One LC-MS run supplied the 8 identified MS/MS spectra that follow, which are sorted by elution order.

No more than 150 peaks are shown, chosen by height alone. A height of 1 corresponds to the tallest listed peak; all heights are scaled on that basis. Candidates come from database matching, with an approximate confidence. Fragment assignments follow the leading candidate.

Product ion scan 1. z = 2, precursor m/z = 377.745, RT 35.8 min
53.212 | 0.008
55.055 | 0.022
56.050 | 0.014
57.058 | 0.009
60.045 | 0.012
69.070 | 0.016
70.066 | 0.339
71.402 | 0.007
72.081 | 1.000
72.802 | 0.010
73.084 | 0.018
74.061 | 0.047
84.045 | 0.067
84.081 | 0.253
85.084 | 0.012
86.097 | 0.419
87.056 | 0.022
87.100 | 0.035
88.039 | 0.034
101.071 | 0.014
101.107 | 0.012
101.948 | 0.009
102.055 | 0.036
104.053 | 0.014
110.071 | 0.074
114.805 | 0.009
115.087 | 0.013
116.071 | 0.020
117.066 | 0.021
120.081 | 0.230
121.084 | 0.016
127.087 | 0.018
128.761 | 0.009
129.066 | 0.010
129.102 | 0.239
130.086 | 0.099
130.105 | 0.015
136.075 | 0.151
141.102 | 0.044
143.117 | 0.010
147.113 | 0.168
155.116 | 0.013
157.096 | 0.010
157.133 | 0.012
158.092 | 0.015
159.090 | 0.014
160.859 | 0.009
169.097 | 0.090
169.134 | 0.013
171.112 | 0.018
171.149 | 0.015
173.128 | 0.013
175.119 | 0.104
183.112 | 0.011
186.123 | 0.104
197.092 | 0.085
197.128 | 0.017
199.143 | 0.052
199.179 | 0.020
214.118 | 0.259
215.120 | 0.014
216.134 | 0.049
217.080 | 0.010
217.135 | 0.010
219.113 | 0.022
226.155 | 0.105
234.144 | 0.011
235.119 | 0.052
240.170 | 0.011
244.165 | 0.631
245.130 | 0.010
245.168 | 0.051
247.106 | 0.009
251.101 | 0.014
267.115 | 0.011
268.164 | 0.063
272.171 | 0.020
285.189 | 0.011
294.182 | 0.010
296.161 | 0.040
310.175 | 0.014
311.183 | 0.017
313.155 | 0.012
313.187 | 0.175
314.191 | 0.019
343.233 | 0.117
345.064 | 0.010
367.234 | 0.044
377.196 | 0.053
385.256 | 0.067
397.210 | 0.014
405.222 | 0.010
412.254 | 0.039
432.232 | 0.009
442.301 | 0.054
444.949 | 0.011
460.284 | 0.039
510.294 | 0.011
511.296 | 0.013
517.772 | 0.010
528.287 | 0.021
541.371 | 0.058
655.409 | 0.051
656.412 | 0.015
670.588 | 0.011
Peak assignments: 70.066 is imm. P, 72.081 is imm. V, 73.084 is imm. V isotope, 84.081 is imm. K-NH3, 85.084 is imm. K-NH3 isotope, 87.056 is imm. N, 101.107 is imm. K, 129.102 is y1-H2O, 130.086 is y1-NH3, 130.105 is y1-H2O isotope, 147.113 is y1, 169.134 is internal VP-CO, 171.149 is internal VV-CO, 186.123 is a2, 197.092 is b2-NH3, 197.128 is internal VP, 199.143 is internal VV, 214.118 is b2, 215.120 is b2 isotope, 226.155 is y2-H2O, 244.165 is y2, 245.168 is y2 isotope, 285.189 is a3, 296.161 is b3-NH3, 313.187 is b3, 314.191 is b3 isotope, 343.233 is y3, 412.254 is b4, 442.301 is y4, 541.371 is y5, 655.409 is y6, 656.412 is y6 isotope
Proposed sequence: VNVVVPK
Confidence in the match: 99%
Formula: C35H63N9O9
Explained intensity: 63%
Residues whose order the peaks leave open: none

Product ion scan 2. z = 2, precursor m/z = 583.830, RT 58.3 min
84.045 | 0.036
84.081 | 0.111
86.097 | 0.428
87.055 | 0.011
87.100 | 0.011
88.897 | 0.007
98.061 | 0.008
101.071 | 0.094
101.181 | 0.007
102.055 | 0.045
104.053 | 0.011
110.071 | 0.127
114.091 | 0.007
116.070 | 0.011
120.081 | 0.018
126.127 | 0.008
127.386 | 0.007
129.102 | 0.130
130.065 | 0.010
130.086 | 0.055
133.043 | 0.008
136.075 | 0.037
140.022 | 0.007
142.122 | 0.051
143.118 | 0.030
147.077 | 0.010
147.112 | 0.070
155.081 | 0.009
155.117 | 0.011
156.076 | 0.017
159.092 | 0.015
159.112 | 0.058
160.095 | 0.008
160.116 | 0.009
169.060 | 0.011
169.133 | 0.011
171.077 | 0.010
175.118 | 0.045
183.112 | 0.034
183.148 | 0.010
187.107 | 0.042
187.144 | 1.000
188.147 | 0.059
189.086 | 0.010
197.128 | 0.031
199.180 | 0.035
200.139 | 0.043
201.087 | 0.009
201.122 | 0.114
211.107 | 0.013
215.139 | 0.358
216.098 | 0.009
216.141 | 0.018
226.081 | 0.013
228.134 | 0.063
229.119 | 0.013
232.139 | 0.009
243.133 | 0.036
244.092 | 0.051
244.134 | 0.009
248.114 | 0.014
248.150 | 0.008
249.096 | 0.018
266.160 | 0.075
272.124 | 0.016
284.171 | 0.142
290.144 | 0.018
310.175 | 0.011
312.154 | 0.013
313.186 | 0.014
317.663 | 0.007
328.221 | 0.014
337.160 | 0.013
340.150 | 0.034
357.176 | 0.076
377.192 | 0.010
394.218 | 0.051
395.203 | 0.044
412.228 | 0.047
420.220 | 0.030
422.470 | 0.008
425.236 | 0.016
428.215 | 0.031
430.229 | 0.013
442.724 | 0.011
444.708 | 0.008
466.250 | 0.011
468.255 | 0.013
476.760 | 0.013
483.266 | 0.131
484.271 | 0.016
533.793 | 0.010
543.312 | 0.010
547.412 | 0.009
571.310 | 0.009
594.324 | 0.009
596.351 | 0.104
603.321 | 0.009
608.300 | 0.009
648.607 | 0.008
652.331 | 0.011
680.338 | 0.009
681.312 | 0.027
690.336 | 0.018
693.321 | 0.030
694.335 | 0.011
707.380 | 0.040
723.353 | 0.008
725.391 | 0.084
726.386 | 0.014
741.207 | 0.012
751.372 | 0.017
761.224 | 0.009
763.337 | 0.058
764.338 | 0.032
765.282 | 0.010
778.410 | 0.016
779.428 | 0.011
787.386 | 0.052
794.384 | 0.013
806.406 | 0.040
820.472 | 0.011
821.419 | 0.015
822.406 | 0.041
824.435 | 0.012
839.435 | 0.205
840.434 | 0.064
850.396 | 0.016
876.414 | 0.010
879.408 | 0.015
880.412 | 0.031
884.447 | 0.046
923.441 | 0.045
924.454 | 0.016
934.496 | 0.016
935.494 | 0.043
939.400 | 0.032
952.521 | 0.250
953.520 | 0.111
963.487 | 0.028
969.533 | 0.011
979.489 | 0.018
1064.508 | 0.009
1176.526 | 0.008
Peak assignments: 84.045 is imm. E-H2O, 84.081 is imm. K-NH3, 86.097 is imm. L/I, 87.055 is imm. N, 87.100 is imm. L/I isotope, 101.071 is imm. Q, 102.055 is imm. E, 110.071 is imm. H, 129.102 is y1-H2O, 130.086 is y1-NH3, 147.112 is y1, 187.144 is a2, 188.147 is a2 isotope, 197.128 is b2-H2O, 200.139 is internal LN-CO, 215.139 is b2, 216.098 is internal NE-CO, 216.141 is b2 isotope, 226.081 is internal NE-H2O, 228.134 is internal LN, 243.133 is internal EI, 244.092 is internal NE, 244.134 is internal EI isotope, 266.160 is y2-H2O, 284.171 is y2, 313.186 is internal IAQ, 328.221 is b3, 337.160 is internal AQH, 357.176 is internal LNE, 394.218 is y3-H2O, 395.203 is y3-NH3, 412.228 is y3, 420.220 is y7++, 425.236 is b4-NH3, 428.215 is internal NEIA, 468.255 is y8-NH3++, 476.760 is y8++, 483.266 is y4, 484.271 is y4 isotope, 543.312 is a5, 571.310 is b5, 596.351 is y5, 707.380 is y6-H2O, 725.391 is y6, 821.419 is y7-H2O, 822.406 is y7-NH3, 839.435 is y7, 840.434 is y7 isotope, 935.494 is y8-NH3, 952.521 is y8, 953.520 is y8 isotope
Proposed sequence: TILNEIAQHK
Confidence in the match: 99%
Formula: C51H87N15O16
Explained intensity: 73%
Residues whose order the peaks leave open: T1-I2

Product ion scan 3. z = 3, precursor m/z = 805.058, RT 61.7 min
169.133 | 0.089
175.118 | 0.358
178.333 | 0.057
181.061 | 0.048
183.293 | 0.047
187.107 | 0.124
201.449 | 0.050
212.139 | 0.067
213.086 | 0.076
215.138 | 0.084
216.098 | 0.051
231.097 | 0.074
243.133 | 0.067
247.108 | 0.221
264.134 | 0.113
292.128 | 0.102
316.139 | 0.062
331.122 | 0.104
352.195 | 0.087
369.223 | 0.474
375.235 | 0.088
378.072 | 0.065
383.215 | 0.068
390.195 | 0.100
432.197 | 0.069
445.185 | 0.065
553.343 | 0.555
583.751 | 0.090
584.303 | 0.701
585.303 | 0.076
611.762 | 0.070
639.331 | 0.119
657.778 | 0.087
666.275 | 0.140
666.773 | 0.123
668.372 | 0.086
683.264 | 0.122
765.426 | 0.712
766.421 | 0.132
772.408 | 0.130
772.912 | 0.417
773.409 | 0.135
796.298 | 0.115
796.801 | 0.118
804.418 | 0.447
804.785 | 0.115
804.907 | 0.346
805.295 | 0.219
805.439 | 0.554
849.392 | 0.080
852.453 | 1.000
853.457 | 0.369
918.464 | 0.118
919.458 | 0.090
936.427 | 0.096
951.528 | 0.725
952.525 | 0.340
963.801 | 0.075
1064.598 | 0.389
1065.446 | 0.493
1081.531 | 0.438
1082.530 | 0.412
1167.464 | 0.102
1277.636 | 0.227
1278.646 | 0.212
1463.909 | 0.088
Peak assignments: 175.118 is y1, 187.107 is internal VS, 213.086 is internal PD, 216.098 is internal AGS, 264.134 is a2, 292.128 is b2, 352.195 is y3-NH3, 369.223 is y3, 383.215 is y7++, 553.343 is y5, 666.275 is b14-H2O++, 666.773 is b14-H2O++ isotope, 668.372 is y6, 765.426 is y7, 852.453 is y8, 853.457 is y8 isotope, 951.528 is y9, 952.525 is y9 isotope, 1064.598 is y10
Proposed sequence: QYSTAAGHGNAGSM[Oxidation]IVSPDALPPR
Confidence in the match: 90%
Formula: C102H161N31O35S
Explained intensity: 43%
Residues whose order the peaks leave open: Q1-Y2, S3-M14, A20-L21

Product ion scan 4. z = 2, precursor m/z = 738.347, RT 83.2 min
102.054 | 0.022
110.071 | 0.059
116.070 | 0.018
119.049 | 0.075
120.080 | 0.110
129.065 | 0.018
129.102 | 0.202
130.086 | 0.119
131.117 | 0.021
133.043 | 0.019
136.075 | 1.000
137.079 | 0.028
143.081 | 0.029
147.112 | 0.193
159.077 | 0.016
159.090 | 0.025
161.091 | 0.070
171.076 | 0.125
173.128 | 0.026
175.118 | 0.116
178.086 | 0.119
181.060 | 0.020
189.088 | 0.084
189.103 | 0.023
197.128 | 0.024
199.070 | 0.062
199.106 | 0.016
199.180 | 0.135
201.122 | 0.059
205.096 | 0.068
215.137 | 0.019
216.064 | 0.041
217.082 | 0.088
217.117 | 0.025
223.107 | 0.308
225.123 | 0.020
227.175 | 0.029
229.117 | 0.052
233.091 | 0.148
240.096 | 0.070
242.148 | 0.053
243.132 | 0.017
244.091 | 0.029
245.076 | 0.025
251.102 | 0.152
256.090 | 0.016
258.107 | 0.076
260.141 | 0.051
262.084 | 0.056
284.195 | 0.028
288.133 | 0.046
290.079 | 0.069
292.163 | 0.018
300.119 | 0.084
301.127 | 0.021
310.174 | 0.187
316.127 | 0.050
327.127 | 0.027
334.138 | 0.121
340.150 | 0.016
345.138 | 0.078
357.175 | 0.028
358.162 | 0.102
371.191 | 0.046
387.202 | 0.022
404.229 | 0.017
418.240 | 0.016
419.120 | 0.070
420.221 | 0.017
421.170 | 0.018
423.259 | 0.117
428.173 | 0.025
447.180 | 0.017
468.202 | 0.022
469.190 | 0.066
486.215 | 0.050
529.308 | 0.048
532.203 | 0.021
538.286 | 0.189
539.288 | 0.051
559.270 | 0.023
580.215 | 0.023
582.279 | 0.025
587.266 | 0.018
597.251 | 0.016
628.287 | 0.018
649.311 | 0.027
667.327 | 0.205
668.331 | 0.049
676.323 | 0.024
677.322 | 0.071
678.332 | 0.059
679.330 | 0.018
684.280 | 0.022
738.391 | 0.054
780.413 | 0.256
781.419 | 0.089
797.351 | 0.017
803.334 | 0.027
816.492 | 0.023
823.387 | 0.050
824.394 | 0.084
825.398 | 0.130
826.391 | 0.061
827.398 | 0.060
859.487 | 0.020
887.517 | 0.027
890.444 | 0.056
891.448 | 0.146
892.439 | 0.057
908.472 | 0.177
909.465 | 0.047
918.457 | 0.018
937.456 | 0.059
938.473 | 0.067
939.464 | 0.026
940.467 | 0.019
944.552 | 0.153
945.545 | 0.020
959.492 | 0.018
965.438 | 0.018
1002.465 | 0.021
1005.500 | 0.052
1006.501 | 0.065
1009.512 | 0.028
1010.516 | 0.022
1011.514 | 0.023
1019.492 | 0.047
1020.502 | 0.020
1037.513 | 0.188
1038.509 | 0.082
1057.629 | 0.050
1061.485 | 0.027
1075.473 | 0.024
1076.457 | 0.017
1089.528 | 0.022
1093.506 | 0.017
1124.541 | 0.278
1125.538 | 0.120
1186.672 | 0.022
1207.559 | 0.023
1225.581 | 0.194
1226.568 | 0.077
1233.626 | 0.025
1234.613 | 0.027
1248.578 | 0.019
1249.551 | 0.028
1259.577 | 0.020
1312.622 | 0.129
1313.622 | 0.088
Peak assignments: 102.054 is imm. E, 129.102 is y1-H2O, 130.086 is y1-NH3, 136.075 is imm. Y, 137.079 is imm. Y isotope, 147.112 is y1, 161.091 is internal ST-CO, 171.076 is internal ST-H2O, 189.088 is internal ST, 199.070 is internal SE-H2O, 201.122 is internal DL-CO, 215.137 is internal LE-CO, 217.082 is internal SE, 223.107 is a2, 225.123 is internal LE-H2O, 229.117 is internal DL, 233.091 is b2-H2O, 240.096 is internal EQ-H2O, 242.148 is internal QL, 243.132 is internal LE, 245.076 is internal ED, 251.102 is b2, 258.107 is internal EQ, 292.163 is y2-H2O, 310.174 is y2, 327.127 is internal SEQ-H2O, 334.138 is b3-H2O, 340.150 is internal LED-H2O, 345.138 is internal SEQ, 358.162 is internal LED, 371.191 is internal EQL, 421.170 is b4-H2O, 423.259 is y3, 486.215 is internal QLED, 538.286 is y4, 539.288 is y4 isotope, 649.311 is y5-H2O, 667.327 is y5, 668.331 is y5 isotope, 780.413 is y6, 781.419 is y6 isotope, 891.448 is y7-NH3, 908.472 is y7, 1019.492 is y8-H2O, 1020.502 is y8-H2O isotope, 1037.513 is y8, 1038.509 is y8 isotope, 1124.541 is y9, 1125.538 is y9 isotope, 1225.581 is y10, 1312.622 is y11, 1313.622 is y11 isotope
Proposed sequence: YSTSEQLEDLYK
Confidence in the match: 99%
Formula: C65H98N14O25
Explained intensity: 61%
Residues whose order the peaks leave open: none

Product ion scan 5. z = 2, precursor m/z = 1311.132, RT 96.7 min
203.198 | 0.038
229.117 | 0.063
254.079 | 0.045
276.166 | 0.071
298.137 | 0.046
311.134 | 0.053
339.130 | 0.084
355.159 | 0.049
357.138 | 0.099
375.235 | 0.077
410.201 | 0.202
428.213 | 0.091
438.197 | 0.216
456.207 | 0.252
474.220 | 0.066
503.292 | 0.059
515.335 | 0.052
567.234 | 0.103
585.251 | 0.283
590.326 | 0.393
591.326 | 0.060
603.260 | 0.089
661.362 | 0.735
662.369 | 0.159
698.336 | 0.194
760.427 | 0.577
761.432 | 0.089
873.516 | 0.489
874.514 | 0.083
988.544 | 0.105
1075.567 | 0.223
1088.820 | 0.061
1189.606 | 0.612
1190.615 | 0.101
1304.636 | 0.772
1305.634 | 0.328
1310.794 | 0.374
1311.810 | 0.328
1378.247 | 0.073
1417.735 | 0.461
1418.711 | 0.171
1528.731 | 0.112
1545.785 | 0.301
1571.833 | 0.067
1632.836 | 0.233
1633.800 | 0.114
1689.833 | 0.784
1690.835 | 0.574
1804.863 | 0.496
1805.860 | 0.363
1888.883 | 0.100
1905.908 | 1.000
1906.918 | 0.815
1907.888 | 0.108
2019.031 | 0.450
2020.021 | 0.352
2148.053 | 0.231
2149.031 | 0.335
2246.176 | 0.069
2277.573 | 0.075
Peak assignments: 229.117 is internal VE, 276.166 is y2, 357.138 is b4-H2O, 375.235 is y3, 456.207 is b5-H2O, 474.220 is b5, 503.292 is y4, 585.251 is b6-H2O, 590.326 is y5, 591.326 is y5 isotope, 603.260 is b6, 661.362 is y6, 662.369 is y6 isotope, 698.336 is b7-H2O, 760.427 is y7, 761.432 is y7 isotope, 873.516 is y8, 874.514 is y8 isotope, 988.544 is y9, 1075.567 is y10, 1189.606 is y11, 1190.615 is y11 isotope, 1304.636 is y12, 1305.634 is y12 isotope, 1417.735 is y13, 1528.731 is y14-NH3, 1545.785 is y14, 1632.836 is y15, 1689.833 is y16, 1690.835 is y16 isotope, 1804.863 is y17, 1805.860 is y17 isotope, 1888.883 is y18-NH3, 1905.908 is y18, 1906.918 is y18 isotope, 2019.031 is y19, 2020.021 is y19 isotope, 2148.053 is y20
Proposed sequence: EGTSVEITDGSQIDNSDIVASQVTR
Confidence in the match: 99%
Formula: C106H177N31O46
Explained intensity: 82%
Residues whose order the peaks leave open: E1-V5, T24-R25

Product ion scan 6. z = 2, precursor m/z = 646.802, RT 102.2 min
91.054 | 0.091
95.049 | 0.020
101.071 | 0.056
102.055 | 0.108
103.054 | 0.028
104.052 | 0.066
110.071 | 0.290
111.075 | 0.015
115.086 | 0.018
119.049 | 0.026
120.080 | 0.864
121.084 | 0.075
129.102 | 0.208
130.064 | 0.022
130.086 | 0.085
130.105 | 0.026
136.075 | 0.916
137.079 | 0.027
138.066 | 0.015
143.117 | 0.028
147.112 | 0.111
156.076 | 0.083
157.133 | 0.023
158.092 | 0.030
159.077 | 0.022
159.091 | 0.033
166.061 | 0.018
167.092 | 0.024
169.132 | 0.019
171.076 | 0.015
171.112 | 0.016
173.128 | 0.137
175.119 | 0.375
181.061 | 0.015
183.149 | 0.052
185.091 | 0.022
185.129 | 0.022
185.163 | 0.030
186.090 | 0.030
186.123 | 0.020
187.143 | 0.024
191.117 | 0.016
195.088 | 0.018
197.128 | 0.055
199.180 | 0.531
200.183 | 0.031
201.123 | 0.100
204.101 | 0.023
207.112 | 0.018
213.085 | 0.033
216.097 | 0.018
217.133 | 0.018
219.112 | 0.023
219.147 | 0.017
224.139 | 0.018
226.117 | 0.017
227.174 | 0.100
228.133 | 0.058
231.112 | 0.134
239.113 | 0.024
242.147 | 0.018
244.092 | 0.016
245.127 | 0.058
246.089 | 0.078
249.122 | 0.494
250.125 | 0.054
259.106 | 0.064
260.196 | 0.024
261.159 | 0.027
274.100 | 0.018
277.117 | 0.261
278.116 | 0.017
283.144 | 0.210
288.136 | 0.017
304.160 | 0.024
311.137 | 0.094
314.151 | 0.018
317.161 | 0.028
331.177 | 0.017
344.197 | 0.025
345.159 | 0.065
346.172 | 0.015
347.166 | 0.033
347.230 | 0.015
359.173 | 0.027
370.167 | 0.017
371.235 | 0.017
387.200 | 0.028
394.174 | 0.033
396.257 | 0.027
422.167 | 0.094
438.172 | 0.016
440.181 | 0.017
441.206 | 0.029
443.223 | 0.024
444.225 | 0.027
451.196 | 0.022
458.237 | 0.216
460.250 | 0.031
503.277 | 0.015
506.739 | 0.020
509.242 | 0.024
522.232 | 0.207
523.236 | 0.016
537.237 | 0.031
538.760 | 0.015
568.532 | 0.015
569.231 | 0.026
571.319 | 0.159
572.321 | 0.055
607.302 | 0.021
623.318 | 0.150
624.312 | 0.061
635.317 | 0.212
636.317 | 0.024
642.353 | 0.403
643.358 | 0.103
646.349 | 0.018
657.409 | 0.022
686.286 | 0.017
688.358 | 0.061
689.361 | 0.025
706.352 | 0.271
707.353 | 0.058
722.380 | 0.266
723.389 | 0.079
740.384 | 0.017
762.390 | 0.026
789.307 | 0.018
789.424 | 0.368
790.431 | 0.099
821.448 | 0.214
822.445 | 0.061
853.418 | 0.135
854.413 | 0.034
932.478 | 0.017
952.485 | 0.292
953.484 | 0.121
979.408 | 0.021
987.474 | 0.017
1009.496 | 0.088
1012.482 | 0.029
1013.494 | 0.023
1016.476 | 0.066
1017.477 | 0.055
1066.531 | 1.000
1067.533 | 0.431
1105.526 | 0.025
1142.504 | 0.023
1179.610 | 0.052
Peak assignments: 102.055 is a1, 104.052 is imm. M, 120.080 is imm. F, 121.084 is imm. F isotope, 136.075 is imm. Y, 137.079 is imm. Y isotope, 158.092 is y1-NH3, 175.119 is y1, 249.122 is a2, 250.125 is a2 isotope, 259.106 is b2-H2O, 277.117 is b2, 304.160 is y2, 387.200 is y3-CH4SO, 422.167 is b3-H2O, 440.181 is b3, 451.196 is y3, 458.237 is y4-CH4SO, 522.232 is y4, 523.236 is y4 isotope, 571.319 is y5-CH4SO, 572.321 is y5-CH4SO isotope, 635.317 is y5, 636.317 is y5 isotope, 642.353 is y6-CH4SO, 643.358 is y6-CH4SO isotope, 706.352 is y6, 707.353 is y6 isotope, 789.424 is y7-CH4SO, 790.431 is y7-CH4SO isotope, 853.418 is y7, 952.485 is y8-CH4SO, 953.484 is y8-CH4SO isotope, 1016.476 is y8, 1017.477 is y8 isotope
Proposed sequence: EFYFAIAM[Oxidation]ER
Confidence in the match: 99%
Formula: C60H85N13O17S
Explained intensity: 48%
Residues whose order the peaks leave open: E1-F2

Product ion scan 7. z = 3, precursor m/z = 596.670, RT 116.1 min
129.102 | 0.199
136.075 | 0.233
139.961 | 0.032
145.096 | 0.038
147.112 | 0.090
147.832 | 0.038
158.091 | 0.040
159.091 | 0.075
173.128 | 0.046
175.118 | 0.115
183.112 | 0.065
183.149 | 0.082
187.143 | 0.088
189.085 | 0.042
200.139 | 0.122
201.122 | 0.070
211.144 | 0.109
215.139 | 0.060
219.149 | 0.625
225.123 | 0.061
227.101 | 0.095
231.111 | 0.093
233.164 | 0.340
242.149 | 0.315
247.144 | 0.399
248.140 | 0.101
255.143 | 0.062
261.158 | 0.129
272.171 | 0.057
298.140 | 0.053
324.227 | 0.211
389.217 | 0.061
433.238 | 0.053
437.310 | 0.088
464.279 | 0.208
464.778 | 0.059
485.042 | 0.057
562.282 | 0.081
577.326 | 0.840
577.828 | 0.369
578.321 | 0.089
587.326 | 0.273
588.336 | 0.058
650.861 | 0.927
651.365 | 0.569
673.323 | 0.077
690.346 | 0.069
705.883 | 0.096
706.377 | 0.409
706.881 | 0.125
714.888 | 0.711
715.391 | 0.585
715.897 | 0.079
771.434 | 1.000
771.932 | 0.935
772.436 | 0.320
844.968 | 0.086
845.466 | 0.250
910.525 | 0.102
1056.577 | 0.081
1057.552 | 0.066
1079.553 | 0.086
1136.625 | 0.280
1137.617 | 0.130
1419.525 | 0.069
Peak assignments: 158.091 is y1-NH3, 175.118 is y1, 219.149 is a2, 227.101 is internal PE, 233.164 is internal FL-CO, 242.149 is internal LQ, 247.144 is b2, 255.143 is y2-NH3, 261.158 is internal FL, 272.171 is y2, 298.140 is internal PEA, 389.217 is internal FLQ, 464.279 is y8++, 464.778 is y8++ isotope, 577.326 is y10++, 577.828 is y10++ isotope, 587.326 is y5, 650.861 is y11++, 651.365 is y11++ isotope, 705.883 is y12-H2O++, 706.377 is y12-NH3++, 706.881 is y12-NH3++ isotope, 714.888 is y12++, 715.391 is y12++ isotope, 715.897 is y12++ 2nd isotope, 771.434 is y13++, 771.932 is y13++ isotope, 772.436 is y13++ 2nd isotope, 844.968 is y14++, 910.525 is y8-NH3, 1136.625 is y10-NH3
Proposed sequence: VFLQFPEALRPAFPR
Confidence in the match: 99%
Formula: C87H130N22O19
Explained intensity: 77%
Residues whose order the peaks leave open: P6-E7, A8-R10, P11-F13

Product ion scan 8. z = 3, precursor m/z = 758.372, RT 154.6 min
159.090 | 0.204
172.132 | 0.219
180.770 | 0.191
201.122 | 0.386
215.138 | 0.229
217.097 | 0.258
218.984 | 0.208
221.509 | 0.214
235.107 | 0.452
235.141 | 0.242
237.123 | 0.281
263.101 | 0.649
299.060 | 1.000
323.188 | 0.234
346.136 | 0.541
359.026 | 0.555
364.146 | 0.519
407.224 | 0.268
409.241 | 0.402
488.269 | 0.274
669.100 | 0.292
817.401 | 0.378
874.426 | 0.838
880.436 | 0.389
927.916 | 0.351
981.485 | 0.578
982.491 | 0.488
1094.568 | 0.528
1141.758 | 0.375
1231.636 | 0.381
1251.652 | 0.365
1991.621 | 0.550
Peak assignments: 235.107 is a2, 263.101 is b2, 346.136 is b3-H2O, 364.146 is b3, 409.241 is y3, 817.401 is y15++, 880.436 is y8, 981.485 is y9, 982.491 is y9 isotope, 1094.568 is y10, 1231.636 is y11
Proposed sequence: FDTYLSSDIHLTAGDEVYVK
Confidence in the match: 90%
Formula: C103H153N23O35
Explained intensity: 41%
Residues whose order the peaks leave open: F1-D2, Y4-L5, S6-I9, A13-V17, Y18-K20

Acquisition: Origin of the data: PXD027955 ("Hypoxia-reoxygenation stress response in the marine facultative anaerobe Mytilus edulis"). Taxonomy: Mytilus edulis. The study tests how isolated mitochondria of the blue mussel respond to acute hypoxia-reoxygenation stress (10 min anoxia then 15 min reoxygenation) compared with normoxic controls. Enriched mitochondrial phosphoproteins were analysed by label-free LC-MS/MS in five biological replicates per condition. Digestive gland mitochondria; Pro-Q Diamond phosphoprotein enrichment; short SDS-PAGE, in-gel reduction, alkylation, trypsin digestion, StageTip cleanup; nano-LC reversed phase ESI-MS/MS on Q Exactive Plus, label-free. Sample details: material: digestive gland mitochondria; extract: phosphoprotein enrichment; treatment: normoxic control. enzyme=trypsin.